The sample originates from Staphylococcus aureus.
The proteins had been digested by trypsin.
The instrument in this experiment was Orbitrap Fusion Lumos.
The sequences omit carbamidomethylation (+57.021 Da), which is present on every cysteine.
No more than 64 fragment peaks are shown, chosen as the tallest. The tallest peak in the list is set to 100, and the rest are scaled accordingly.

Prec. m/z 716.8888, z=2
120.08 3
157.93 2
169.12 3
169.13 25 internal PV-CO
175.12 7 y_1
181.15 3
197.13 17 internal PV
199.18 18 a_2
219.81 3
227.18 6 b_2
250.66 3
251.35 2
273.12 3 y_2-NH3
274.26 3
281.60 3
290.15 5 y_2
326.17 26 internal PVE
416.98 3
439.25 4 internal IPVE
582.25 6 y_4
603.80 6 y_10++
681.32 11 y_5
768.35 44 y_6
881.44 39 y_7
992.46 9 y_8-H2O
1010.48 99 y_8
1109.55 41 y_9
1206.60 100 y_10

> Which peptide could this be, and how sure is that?
IIPVEISVYEDR, confident

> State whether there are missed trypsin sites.
Missed cleavages: none.